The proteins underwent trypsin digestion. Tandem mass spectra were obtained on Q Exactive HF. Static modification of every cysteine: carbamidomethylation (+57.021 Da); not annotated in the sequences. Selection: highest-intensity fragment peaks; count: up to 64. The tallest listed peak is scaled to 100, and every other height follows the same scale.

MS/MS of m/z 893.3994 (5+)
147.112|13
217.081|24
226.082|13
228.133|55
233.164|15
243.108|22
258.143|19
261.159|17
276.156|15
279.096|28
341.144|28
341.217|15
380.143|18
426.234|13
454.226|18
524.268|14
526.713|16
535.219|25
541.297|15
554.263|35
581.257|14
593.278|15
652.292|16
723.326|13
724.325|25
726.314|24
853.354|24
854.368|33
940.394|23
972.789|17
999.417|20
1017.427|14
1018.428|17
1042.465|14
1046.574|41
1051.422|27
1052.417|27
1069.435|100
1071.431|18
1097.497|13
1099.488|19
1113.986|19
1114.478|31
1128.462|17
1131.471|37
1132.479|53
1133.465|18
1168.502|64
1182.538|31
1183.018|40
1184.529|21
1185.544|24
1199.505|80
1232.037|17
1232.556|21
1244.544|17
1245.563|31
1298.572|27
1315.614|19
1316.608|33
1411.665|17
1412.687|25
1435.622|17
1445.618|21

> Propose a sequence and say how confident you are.
NQNVHMESEVYDTPENIVHGSGSQLFDHVAECLGDFMEK
Chance of being right: 99%
Lower-ranked matches: none in contention

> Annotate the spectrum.
y1 147.112, int ES 217.081, b2-NH3 226.082, int NI 228.133, int LF-CO 233.164, b2 243.108, y2-H2O 258.143, int LF 261.159, y2 276.156, int YD 279.096, int PEN 341.144, int YDT 380.143, int PENI 454.226, b9-NH3(2+) 526.713, b9(2+) 535.219, y4 554.263, b5 593.278, b6 724.325, y6 726.314, b7 853.354, b8 940.394, y26(3+) 972.789, y8 999.417, b9-H2O 1051.422, b9-NH3 1052.417, b9 1069.435, y20(2+) 1113.986, y9 1128.462, b10 1168.502, y21(2+) 1182.538, y10 1199.505, y22(2+) 1232.037, y11 1298.572, y12 1435.622

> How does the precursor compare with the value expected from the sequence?
Calculation gives m/z 893.3988, hence an error of +0.7 ppm.

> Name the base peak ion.
m/z 1069.435 corresponds to b9, i.e. the first 9 residues (NQNVHMESE), charge 1+.

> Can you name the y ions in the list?
y1, y2, y4, y6, y8, y9, y10, y11, y12, y20, y21, y22 and y26.